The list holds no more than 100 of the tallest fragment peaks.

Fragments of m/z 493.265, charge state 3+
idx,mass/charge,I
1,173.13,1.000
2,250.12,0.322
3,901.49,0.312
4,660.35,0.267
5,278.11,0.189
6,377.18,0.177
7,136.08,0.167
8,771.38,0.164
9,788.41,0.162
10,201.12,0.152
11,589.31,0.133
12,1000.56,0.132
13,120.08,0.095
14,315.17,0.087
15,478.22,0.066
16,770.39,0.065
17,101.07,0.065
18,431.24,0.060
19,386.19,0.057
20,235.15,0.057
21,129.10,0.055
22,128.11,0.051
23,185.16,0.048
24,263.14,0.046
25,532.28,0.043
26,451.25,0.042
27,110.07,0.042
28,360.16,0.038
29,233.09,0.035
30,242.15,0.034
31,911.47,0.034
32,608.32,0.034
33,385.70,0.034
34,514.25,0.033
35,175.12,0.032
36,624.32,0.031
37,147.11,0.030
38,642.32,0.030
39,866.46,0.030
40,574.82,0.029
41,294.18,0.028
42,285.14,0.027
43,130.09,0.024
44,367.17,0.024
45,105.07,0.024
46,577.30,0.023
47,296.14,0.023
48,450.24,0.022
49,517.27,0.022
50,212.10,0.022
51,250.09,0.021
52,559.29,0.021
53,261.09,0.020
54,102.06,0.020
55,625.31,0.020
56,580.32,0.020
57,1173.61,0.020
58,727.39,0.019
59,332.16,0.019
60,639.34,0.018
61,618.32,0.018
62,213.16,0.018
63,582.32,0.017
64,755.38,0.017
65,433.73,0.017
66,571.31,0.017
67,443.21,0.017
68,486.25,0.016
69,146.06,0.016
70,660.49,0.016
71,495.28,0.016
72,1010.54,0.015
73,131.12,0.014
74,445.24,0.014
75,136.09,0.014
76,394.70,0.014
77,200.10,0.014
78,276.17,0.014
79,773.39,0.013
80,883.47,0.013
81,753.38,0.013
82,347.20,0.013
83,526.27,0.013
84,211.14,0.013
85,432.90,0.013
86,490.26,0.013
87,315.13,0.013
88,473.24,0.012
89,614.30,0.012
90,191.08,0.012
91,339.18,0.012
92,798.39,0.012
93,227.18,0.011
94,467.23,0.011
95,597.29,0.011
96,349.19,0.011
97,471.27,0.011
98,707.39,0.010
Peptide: SINYVIQAGTHFK (high, 99%)
Mods: none | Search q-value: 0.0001 | Source protein: Mitochondrial pyrimidine nucleotide transporter RIM2 (RIM2, P38127) | Measured neutral mass: 1476.773 Da | Order not shown by the fragments: S1-I2
Annotated peaks:
m/z 101.07: imm. Q
m/z 110.07: imm. H
m/z 120.08: imm. F
m/z 129.10: y1-H2O
m/z 130.09: y1-NH3
m/z 136.08: imm. Y
m/z 147.11: y1
m/z 173.13: a2
m/z 185.16: int(VI-CO)
m/z 200.10: int(QA)
m/z 201.12: b2
m/z 213.16: int(VI)
m/z 235.15: int(YV-CO)
m/z 242.15: int(IQ)
m/z 250.12: int(NY-CO)
m/z 263.14: int(YV)
m/z 276.17: y2-H2O
m/z 278.11: int(NY)
m/z 285.14: int(HF)
m/z 294.18: y2
m/z 296.14: int(GTH)
m/z 315.17: b3
m/z 367.17: int(AGTH)
m/z 377.18: int(NYV)
m/z 385.70: y7-H2O 2+
m/z 386.19: y7-NH3 2+
m/z 394.70: y7 2+
m/z 431.24: y3
m/z 443.21: int(GTHF)
m/z 451.25: y8 2+
m/z 532.28: y4
m/z 559.29: b5-H2O
m/z 571.31: y5-H2O
m/z 577.30: b5
m/z 582.32: y10 2+
m/z 589.31: y5
m/z 639.34: y11 2+
m/z 660.35: y6
m/z 770.39: y7-H2O
m/z 771.38: y7-NH3
m/z 788.41: y7
m/z 883.47: y8-H2O
m/z 901.49: y8
m/z 1000.56: y9

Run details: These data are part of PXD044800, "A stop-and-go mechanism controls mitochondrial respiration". Species: Saccharomyces cerevisiae. Mitochondria solubilised in digitonin for blue-native PAGE slices, or in Laemmli buffer for SDS-PAGE sections; in-gel tryptic digestion; nano-LC C18 reversed phase; Orbitrap Exploris 480, positive mode, data-dependent HCD MS/MS, label-free. Experimental condition: material: mitochondria. The digesting enzyme was trypsin. Tandem mass spectra were obtained on Orbitrap Exploris 480.